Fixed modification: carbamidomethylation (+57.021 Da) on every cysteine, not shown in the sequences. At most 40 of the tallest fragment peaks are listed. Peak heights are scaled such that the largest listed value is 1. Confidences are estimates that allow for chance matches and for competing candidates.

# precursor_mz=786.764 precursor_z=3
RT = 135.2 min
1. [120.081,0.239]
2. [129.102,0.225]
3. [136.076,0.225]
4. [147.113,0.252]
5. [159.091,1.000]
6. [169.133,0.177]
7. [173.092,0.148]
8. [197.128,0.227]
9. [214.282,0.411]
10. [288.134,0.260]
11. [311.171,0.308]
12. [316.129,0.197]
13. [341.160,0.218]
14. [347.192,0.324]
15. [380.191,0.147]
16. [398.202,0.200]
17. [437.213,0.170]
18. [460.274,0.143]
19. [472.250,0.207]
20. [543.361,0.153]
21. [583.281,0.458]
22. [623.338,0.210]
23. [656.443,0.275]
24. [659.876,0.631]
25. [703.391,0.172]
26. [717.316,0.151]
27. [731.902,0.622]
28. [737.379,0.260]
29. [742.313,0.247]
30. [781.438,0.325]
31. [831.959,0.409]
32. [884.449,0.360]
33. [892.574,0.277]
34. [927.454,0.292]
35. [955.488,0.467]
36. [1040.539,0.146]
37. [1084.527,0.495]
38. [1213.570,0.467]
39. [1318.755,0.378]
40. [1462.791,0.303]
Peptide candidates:
* [+26.0157]-IGGGSGQITVGSPEEAHVLAIALR 0.90
Monoisotopic mass: 2357.2703 Da
Matched intensity: 44%
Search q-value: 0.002
Protein match: Protein translocase subunit SecD (secD, B9L684)
Stretches of unproven order: I1-G2, G6-Q7, P13-A16, H17-V18, A20-R24
Fragment assignments:
659.876	y12^2
731.902	y14^2
583.281	b7
831.959	y16^2
1318.755	y12
781.438	y15^2
311.171	b4
1462.791	y14
892.574	y8
656.443	y6
197.128	b2
398.202	b5
169.133	a2
703.391	y13^2
437.213	b6-H2O
543.361	y5
380.191	b5-H2O
1040.539	b12

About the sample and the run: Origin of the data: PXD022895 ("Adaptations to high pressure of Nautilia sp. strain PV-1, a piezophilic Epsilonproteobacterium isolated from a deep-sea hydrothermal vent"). The sample originates from Nautilia sp. PV-1. Recorded for this sample: strain: PV-1; material: cells; genome: NZ_CP026530. The proteins were cleaved with trypsin. Mass spectrometer: Q Exactive HF.